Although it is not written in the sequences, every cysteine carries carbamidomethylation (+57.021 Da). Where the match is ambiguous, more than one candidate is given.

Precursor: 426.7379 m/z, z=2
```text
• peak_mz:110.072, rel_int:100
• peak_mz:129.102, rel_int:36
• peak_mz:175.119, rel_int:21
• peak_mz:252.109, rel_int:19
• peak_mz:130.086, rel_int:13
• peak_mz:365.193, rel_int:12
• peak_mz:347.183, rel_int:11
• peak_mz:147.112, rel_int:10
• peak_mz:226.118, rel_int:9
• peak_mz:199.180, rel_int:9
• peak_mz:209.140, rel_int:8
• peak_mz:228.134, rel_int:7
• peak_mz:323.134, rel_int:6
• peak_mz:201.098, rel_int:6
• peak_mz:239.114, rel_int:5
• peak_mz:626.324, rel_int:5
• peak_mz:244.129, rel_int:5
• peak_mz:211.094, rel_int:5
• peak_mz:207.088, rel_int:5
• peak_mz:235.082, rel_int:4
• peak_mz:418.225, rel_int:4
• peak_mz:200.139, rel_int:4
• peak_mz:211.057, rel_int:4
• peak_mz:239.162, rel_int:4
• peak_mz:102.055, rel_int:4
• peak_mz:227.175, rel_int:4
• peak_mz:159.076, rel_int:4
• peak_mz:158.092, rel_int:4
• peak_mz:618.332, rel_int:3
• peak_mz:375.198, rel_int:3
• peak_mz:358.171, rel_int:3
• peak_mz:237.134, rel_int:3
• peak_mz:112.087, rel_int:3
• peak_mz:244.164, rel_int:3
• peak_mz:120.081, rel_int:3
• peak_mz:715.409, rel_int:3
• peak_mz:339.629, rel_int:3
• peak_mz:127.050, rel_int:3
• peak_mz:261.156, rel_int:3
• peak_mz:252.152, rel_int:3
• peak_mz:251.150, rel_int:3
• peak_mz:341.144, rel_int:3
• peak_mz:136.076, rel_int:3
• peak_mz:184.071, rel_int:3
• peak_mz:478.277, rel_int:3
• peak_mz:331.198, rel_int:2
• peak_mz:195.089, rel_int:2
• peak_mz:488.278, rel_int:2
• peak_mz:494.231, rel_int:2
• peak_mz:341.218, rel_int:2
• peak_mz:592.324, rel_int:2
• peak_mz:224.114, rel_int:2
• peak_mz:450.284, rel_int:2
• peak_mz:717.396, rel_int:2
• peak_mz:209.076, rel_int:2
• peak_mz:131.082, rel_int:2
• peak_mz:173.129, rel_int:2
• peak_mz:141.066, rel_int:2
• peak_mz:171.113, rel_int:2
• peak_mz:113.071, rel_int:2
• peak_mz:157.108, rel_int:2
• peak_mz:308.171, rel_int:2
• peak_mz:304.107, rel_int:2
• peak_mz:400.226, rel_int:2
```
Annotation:
147.11,y1 +K
261.16,y2 +N
375.20,y3 +N
488.28,y4 +I
715.41,y6 +NL
252.11,b2 +HN
365.19,b3 +L
478.28,b4 +I
592.32,b5 +N
129.10,y1-H2O
130.09,y1-NH3
244.13,y2-NH3
358.17,y3-NH3
235.08,b2-NH3
347.18,b3-H2O
224.11,a2
450.28,a4
418.23,precursor-NH3++
199.18,int LI-CO
200.14,int NL-CO
227.18,int LI
228.13,int NL
341.22,int NLI
110.07,immonium H
Possible sequences: {"HNLINNK": 0.99}
Elemental formula: C36H61N13O11; Monoisotopic mass: 851.4613 Da; Precursor mass error: -0.1 ppm; Cleavages seen: 6 of 6; Precursor neutral mass: 851.461 Da; Residues whose order the peaks leave open: none

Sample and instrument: Sample: Arabidopsis thaliana. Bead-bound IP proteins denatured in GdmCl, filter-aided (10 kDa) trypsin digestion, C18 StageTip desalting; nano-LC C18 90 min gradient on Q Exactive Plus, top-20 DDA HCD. Recorded for this sample: genotype: FER-GFP transgenic; treatment: FER-GFP pull-down. Digest: trypsin. Spectra were acquired by HCD fragmentation; the instrument was Q Exactive Plus.